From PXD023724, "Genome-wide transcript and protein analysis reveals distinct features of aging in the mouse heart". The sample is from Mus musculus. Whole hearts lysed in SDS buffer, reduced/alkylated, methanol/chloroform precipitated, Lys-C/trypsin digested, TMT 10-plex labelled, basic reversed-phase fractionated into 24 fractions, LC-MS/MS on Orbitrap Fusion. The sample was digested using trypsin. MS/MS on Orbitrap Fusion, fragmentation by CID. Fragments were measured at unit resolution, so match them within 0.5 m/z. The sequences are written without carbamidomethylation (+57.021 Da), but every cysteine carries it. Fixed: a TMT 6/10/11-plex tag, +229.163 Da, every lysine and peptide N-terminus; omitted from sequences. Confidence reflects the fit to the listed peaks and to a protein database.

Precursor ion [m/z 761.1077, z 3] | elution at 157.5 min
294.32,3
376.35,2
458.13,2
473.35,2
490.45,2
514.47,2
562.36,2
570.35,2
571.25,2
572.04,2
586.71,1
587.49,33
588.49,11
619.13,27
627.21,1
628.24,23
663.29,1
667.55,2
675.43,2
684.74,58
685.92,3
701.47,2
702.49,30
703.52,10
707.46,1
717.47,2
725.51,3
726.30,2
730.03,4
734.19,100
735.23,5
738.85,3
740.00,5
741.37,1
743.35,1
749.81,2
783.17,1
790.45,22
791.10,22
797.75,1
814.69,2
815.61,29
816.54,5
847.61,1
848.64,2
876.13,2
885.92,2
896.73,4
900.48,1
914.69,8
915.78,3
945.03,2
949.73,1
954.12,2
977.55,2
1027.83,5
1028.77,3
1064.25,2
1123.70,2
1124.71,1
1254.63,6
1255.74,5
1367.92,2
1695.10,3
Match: GLGPIEEDTILVIDPNK [confident, 99%]
Chemical formula: C97[13C]8H175N21[15N]2O32
Calculated monoisotopic mass: 2280.2983 Da
Bond coverage: 8 of 16
Source protein: Peptidyl-glycine alpha-amidating monooxygenase (Pam, P97467)
Neutral mass: 2280.301 Da
Fragment annotation: 376.35 -> y1, 490.45 -> y2, 587.49 -> y3, 294.32 -> y3 2+, 702.49 -> y4, 815.61 -> y5, 914.69 -> y6, 1027.83 -> y7, 514.47 -> y7 2+, 667.55 -> b5, 628.24 -> b10 2+, 1367.92 -> b11, 684.74 -> b11 2+, 734.19 -> b12 2+, 790.45 -> b13 2+, 1695.10 -> b14, 619.13 -> b10-H2O 2+, 675.43 -> b11-H2O 2+, 588.49 -> y3 isotope, 703.52 -> y4 isotope, 816.54 -> y5 isotope, 915.78 -> y6 isotope, 1028.77 -> y7 isotope